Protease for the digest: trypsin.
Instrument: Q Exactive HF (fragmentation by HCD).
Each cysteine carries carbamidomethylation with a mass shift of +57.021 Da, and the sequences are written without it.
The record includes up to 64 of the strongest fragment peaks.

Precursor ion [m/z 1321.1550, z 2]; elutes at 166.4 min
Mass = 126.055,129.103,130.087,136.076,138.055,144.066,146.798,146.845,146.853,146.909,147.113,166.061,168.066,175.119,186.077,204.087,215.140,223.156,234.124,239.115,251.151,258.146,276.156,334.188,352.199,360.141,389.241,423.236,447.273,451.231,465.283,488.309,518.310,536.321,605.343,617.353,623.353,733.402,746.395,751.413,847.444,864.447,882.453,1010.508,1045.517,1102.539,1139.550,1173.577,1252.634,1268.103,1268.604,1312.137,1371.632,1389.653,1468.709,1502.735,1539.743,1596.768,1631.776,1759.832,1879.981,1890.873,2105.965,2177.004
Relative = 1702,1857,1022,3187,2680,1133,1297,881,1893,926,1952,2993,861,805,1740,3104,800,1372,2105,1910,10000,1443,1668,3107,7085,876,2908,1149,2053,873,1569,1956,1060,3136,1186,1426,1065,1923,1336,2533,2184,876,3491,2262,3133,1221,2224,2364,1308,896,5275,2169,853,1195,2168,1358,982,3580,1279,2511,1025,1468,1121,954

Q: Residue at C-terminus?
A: Lysine, written K.

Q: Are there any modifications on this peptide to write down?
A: No reportable modification.

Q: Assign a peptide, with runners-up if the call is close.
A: IHTIASQMYGASEIEYTEEVLEK (prob. 0.99)

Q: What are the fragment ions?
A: 129.103 y1-H2O; 130.087 y1-NH3; 136.076 imm(Y); 147.113 y1; 215.140 internal TI; 223.156 a2; 239.115 internal HT; 251.151 b2; 258.146 y2-H2O; 276.156 y2; 334.188 b3-H2O; 352.199 b3; 360.141 internal TEE; 389.241 y3; 423.236 internal HTIA; 447.273 b4-H2O; 465.283 b4; 488.309 y4; 518.310 b5-H2O; 536.321 b5; 605.343 b6-H2O; 617.353 y5; 623.353 b6; 733.402 b7-H2O; 746.395 y6; 751.413 b7; 847.444 y7; 864.447 b8-H2O; 882.453 b8; 1010.508 y8; 1045.517 b9; 1102.539 b10; 1139.550 y9; 1173.577 b11; 1252.634 y10; 1312.137 p-H2O 2+; 1371.632 b13-H2O; 1389.653 b13; 1468.709 y12; 1502.735 b14; 1539.743 y13; 1596.768 y14; 1631.776 b15; 1759.832 y15; 1890.873 y16; 2105.965 y18; 2177.004 y19

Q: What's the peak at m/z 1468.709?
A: At m/z 1468.709 the ion is y12, which denotes the last 12 residues (SEIEYTEEVLEK), charge 1+.

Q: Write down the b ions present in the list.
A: b2, b3, b4, b5, b6, b7, b8, b9, b10, b11, b13, b14 and b15.

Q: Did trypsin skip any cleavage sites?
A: Missed sites: 0.

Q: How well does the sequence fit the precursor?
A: By calculation the m/z is 1321.1387, which means an error of +12.3 ppm.